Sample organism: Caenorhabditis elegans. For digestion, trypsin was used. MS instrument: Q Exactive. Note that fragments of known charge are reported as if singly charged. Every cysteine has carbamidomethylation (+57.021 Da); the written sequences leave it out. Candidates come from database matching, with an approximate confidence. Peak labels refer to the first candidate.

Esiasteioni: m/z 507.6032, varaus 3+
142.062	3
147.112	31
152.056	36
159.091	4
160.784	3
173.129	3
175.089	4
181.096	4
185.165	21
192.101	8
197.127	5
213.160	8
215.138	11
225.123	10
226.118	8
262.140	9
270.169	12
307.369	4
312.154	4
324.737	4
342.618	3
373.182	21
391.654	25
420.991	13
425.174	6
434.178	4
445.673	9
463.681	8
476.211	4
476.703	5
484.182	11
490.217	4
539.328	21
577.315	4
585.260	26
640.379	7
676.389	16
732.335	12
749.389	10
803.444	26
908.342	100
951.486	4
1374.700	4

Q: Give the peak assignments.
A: 147.112 [y1 +K], 577.315 [y5], 676.389 [y6 +V], 373.182 [b3 +RTD], 585.260 [b5 +PN[Deamidated]], 732.335 [b6 +F], 1374.700 [b12]

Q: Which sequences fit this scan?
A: RTDPN[Deamidated]FIVTETVK (confidence 0.98)

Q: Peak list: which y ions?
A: y1, y5 and y6.

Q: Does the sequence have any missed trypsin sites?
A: Total missed: 1 (after R1).